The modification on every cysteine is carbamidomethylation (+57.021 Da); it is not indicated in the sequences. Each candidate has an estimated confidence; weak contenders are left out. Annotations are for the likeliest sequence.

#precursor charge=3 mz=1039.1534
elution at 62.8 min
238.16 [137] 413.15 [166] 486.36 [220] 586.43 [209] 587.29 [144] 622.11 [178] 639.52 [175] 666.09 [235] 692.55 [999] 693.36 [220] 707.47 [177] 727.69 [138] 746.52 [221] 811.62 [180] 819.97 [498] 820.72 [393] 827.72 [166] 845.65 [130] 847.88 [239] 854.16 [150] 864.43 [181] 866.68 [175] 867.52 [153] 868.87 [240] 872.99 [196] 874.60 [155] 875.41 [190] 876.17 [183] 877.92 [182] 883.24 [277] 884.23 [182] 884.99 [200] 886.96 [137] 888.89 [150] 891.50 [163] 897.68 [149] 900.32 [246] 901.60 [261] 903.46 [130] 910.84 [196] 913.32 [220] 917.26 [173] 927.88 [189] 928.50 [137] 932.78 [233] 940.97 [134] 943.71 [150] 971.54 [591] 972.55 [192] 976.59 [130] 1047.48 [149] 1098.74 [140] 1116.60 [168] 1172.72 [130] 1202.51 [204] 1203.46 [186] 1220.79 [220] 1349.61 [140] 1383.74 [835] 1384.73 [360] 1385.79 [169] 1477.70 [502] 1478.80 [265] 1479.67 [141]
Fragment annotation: y6+ (586.43); y7+ (746.52); y9+ (874.60); y10+ (971.54); y10++ (486.36); y13+ (1172.72); y16+ (1383.74); y16++ (692.55); y19++ (819.97); b13++ (639.52); b15+ (1477.70); b30++ (1349.61); b7-H2O+ (707.47); b12-H2O+ (1202.51); b12-H2O+ 13C (1203.46); y16+ 13C (1384.73); b15+ 13C (1478.80)
ID: ATQSHSISSSSFGAEPSAPGGGGSPGACPALGTK
Conf.: 90%
Mods: only the fixed ones | Elemental formula: C129H203N39O49S | Mass error: +2.3 ppm | Intensity explained: 41% | Bond coverage: 9 of 33 | Species: Homo sapiens | Termini: one end was not made by the enzyme

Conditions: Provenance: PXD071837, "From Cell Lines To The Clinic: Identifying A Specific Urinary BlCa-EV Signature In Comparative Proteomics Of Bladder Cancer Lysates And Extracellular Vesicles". The sample was prepared from Homo sapiens. The proteins underwent trypsin digestion. Acquisition details: instrument Orbitrap Eclipse, fragmentation HCD. Fragment m/z values are accurate only to about 0.5.